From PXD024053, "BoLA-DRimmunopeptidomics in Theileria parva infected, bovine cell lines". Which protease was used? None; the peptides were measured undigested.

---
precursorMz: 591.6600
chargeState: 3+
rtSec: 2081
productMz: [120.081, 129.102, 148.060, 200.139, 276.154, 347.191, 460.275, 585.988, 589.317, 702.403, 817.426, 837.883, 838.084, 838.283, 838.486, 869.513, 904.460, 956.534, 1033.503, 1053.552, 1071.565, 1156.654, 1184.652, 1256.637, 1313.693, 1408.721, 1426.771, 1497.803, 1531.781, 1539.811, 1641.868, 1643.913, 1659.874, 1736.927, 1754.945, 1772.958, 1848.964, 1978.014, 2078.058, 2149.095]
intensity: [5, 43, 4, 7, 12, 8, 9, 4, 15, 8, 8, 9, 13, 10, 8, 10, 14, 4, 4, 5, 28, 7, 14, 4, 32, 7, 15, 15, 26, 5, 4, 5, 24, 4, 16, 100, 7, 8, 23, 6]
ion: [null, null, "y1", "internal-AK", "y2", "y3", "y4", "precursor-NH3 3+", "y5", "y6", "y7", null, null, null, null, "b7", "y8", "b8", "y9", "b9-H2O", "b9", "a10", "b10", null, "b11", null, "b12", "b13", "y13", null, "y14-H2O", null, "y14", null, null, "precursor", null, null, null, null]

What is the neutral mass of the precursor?
1771.958 Da, calculated as (m/z − 1.00728) × 3.

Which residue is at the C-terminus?
E, glutamate.

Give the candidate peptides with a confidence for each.
LKKLQEESDLELAKE
Posterior probability: 99%
Lower-ranked matches: none

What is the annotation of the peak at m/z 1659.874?
The signal at m/z 1659.874 corresponds to y14, namely the last 14 residues (KKLQEESDLELAKE), charge 1+.

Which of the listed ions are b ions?
b7, b8, b9, b10, b11, b12 and b13.

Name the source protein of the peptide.
Eukaryotic translation initiation factor 3 subunit J (EIF3J, Q0VCU8), residues 118 to 132.

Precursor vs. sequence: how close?
We calculate m/z 591.6595, so the error is +0.8 ppm.